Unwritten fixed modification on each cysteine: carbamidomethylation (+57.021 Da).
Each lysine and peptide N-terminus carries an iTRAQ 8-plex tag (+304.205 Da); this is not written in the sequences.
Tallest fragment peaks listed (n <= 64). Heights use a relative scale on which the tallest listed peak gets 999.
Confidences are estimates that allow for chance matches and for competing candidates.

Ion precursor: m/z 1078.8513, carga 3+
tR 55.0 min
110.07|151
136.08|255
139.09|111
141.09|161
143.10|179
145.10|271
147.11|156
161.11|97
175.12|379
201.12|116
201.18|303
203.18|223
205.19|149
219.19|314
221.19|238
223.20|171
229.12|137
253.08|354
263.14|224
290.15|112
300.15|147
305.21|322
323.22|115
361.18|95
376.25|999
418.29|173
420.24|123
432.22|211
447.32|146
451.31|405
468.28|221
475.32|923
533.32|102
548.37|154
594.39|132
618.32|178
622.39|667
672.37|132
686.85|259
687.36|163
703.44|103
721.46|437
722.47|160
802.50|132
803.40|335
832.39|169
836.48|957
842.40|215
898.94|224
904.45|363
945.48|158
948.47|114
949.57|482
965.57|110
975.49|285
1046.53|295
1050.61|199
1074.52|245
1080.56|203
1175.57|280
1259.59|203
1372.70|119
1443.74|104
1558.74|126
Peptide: YGFCLEGQLADIECVEAATGQSVAADR (99%)
Bonds covered: 19 of 26
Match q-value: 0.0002
Taxon: Penaeus vannamei
Precursor neutral mass: 3233.532 Da
Residues the ladder does not order: G2-F3, G7-Q8, I12-V15, G20-Q21, S22-V23
What each peak is: 136.08 immonium Y | 175.12 y1 | 290.15 y2 | 300.15 int. LEG | 361.18 y3 | 432.22 y4 | 468.28 b1 | 618.32 y6 | 672.37 b3 | 803.40 y8 | 832.39 b4 | 904.45 y9 | 945.48 b5 | 975.49 y10 | 1046.53 y11 | 1074.52 b6 | 1175.57 y12 | 1259.59 b8 | 1372.70 b9 | 1443.74 b10 | 1558.74 b11

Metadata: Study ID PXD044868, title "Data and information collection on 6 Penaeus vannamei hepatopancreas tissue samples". Sample origin: Penaeus vannamei. The sample: material: hepatopancreas; treatment: white spot syndrome virus infection; time: 12 h post infection. Protein digestion was performed with trypsin. Acquired on Q Exactive HF.